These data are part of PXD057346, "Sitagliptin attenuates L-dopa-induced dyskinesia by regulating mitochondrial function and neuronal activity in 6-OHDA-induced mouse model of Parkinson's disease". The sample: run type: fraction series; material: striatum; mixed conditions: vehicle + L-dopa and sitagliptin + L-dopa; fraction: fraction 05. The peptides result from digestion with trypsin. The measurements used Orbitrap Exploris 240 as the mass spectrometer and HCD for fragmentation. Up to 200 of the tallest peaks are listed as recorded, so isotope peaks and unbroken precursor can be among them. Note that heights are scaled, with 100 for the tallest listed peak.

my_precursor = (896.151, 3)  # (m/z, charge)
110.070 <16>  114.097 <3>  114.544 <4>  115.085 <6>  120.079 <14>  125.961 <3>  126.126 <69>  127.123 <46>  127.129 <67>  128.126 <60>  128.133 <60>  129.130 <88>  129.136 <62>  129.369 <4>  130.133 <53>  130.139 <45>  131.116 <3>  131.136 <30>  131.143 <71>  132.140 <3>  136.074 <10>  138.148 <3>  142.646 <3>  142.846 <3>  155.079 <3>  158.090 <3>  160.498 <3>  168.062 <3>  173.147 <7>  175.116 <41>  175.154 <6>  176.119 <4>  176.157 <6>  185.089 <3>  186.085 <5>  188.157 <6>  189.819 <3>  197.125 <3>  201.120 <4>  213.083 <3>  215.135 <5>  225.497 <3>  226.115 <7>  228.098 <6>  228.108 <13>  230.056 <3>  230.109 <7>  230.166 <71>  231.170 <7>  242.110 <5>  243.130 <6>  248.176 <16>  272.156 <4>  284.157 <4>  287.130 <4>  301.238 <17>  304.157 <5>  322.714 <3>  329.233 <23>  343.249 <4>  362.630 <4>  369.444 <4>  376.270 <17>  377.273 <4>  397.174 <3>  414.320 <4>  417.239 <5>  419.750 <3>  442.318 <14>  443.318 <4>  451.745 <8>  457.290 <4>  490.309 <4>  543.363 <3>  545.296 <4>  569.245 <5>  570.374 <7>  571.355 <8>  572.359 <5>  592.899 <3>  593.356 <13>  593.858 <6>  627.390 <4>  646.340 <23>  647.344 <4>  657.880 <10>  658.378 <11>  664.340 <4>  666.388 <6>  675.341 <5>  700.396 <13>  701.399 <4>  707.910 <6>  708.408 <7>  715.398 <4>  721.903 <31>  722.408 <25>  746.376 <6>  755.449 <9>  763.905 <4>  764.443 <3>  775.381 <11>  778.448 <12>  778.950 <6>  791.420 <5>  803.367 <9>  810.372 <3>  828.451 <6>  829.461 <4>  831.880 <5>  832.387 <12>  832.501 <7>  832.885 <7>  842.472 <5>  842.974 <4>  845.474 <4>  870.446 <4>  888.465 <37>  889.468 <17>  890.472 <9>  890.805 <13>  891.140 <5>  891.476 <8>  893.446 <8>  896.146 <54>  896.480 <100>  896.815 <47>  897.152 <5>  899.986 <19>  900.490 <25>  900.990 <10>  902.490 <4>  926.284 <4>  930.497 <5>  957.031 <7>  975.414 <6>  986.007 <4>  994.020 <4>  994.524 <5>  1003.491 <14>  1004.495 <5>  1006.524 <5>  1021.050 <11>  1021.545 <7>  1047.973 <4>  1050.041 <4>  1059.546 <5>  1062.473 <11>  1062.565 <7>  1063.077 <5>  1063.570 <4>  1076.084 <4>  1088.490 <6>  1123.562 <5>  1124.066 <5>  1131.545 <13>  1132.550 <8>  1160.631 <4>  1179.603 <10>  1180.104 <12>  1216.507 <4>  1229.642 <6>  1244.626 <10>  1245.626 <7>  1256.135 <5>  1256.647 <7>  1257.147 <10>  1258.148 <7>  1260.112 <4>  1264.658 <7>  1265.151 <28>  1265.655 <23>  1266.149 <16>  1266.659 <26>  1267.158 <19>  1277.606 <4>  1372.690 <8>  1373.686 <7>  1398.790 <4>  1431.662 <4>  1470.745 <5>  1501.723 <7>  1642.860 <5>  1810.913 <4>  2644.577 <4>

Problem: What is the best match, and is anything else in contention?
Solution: [TMT6plex]-VIEEQK[TMT6plex]EQIQDLETQIER - confident, 99%

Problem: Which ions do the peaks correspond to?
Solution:
m/z 896.480: precursor+++ M+1
m/z 129.130: reporter
m/z 131.143: reporter
m/z 230.166: cleaved tag
m/z 126.126: reporter
m/z 127.129: reporter
m/z 129.136: reporter
m/z 128.133: reporter
m/z 128.126: reporter
m/z 896.146: precursor+++
m/z 130.133: reporter
m/z 896.815: precursor+++ M+2
m/z 127.123: reporter
m/z 130.139: reporter
m/z 175.116: y1
m/z 888.465: y7
m/z 721.903: b8++
m/z 131.136: reporter
m/z 900.490: b11++ M+1
m/z 722.408: b8++ M+1
m/z 329.233: b1
m/z 646.340: y5
m/z 899.986: b11++
m/z 889.468: y7 M+1
m/z 301.238: a1
m/z 1003.491: y8
m/z 442.318: b2
m/z 593.356: b6++
m/z 700.396: b4
m/z 1131.545: y9
m/z 1180.104: y17++ M+1
m/z 778.448: b9++
m/z 775.381: y6
m/z 1021.050: b13++
m/z 658.378: b7++ M+1
m/z 1244.626: y10
m/z 657.880: b7++
m/z 900.990: b11++ M+2
m/z 1179.603: y17++
m/z 890.472: y7 M+2
m/z 571.355: b3
m/z 1372.690: y11
m/z 1132.550: y9 M+1
m/z 891.476: y7 M+3
m/z 231.170: cleaved tag M+1
m/z 230.109: internal-TQ
m/z 1245.626: y10 M+1
m/z 1501.723: y12
m/z 1021.545: b13++ M+1
m/z 1373.686: y11 M+1
m/z 1062.565: b14-H2O++
m/z 828.451: b5
m/z 778.950: b9++ M+1
m/z 593.858: b6++ M+1
m/z 243.130: internal-IE
m/z 842.472: b10++
m/z 304.157: y2
m/z 994.524: y14++ M+1
m/z 1004.495: y8 M+1
m/z 572.359: b3 M+1
m/z 417.239: y3
m/z 897.152: precursor+++ M+3
m/z 215.135: internal-IE-CO
m/z 287.130: y2-NH3
m/z 701.399: b4 M+1
m/z 842.974: b10++ M+1
m/z 994.020: y14++
m/z 870.446: y7-H2O
m/z 545.296: y4
m/z 647.344: y5 M+1
m/z 414.320: a2
m/z 443.318: b2 M+1
m/z 176.119: y1 M+1
m/z 829.461: b5 M+1
m/z 132.140: reporter M+1
m/z 543.363: a3
m/z 158.090: y1-NH3

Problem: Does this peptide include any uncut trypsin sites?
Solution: The enzyme failed to cut after K6, giving a count of 1.

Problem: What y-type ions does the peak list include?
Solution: y1, y2, y3, y4, y5, y6, y7, y8, y9, y10, y11, y12, y14 and y17.

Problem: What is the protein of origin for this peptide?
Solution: A-kinase anchor protein 9 (Akap9, Q70FJ1), residues 2276 to 2293.